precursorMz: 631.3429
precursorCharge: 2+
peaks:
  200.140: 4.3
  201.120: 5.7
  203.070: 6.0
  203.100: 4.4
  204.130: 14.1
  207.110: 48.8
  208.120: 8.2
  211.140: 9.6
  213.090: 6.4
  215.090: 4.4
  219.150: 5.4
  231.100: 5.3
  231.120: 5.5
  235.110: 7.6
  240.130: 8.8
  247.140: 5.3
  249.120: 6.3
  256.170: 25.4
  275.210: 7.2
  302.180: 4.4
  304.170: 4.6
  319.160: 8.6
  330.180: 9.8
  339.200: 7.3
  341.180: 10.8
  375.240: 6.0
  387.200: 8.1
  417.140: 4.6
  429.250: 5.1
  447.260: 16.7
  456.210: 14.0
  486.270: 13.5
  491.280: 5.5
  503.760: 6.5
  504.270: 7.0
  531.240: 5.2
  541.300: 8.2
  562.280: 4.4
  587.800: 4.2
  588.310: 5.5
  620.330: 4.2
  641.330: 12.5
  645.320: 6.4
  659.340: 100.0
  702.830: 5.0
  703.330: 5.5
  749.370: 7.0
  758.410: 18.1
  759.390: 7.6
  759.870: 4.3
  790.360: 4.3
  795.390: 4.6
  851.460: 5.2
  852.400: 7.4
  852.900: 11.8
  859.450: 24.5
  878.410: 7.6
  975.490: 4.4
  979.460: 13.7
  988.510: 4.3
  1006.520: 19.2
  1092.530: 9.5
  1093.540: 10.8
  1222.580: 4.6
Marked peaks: 319.16 y3; 447.26 y4; 562.28 y5; 659.34 y6; 758.41 y7; 859.45 y8; 1006.52 y9; 503.76 y9^2; 256.17 b3; 429.25 y4-18; 641.33 y6-18; 988.51 y9-18; 486.27 b5-18; 341.18 PDK internal; 456.21 PDKD internal
Possible sequences:
* VGVFTVPDKDGK, probability 0.99
Molecular formula: C57H92N14O18; Theoretical neutral mass: 1260.6714 Da; Mass error: -0.1 ppm; Matched intensity: 44%; Cleavages seen: 7 of 11; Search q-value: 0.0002; Residues whose order the peaks leave open: V1-V3, D10-K12

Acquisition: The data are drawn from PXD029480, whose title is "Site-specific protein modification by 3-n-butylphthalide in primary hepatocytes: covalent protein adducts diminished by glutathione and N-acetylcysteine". The sample was obtained from Rattus norvegicus. enzyme=trypsin. The mass spectrometer used for acquisition was Q Exactive HF-X.